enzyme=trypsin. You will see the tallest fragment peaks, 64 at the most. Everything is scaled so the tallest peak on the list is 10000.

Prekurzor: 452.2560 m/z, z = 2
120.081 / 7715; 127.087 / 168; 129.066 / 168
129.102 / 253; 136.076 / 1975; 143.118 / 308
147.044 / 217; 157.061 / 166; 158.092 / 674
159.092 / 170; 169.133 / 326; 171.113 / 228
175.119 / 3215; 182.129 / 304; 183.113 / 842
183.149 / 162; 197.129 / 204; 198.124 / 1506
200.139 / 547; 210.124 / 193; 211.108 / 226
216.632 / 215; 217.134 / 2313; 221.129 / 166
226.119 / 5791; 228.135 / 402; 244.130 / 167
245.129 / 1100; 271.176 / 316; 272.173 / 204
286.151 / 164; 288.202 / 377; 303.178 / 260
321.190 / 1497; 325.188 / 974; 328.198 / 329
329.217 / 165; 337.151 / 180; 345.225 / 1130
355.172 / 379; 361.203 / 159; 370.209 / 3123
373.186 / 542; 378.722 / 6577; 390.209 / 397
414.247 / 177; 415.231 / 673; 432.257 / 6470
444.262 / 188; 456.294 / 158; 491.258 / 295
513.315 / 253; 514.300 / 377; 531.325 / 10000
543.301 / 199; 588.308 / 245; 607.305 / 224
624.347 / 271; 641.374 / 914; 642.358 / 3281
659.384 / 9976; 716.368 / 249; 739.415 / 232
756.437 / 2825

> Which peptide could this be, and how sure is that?
* FPQVSGLR	0.99

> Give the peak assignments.
F immonium	120.081
internal-GL-CO	143.118
y1-NH3	158.092
internal-GL	171.113
y1	175.119
internal-PQ-CO	198.124
internal-QV-CO	200.139
y4(2+)	216.632
a2	217.134
internal-PQ	226.119
internal-QV	228.135
internal-VSG	244.130
b2	245.129
y2-NH3	271.176
y2	288.202
y6-H2O(2+)	321.190
internal-PQV	325.188
y3-NH3	328.198
y3	345.225
y7-NH3(2+)	370.209
b3	373.186
y7(2+)	378.722
y4-H2O	414.247
y4-NH3	415.231
y4	432.257
y5-H2O	513.315
y5-NH3	514.300
y5	531.325
y6-H2O	641.374
y6-NH3	642.358
y6	659.384
y7-NH3	739.415
y7	756.437

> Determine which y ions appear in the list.
y1, y2, y3, y4, y5, y6 and y7.

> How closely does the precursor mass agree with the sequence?
The mass error is +0.1 ppm, as the calculated m/z is 452.2560.

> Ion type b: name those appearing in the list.
b2 and b3.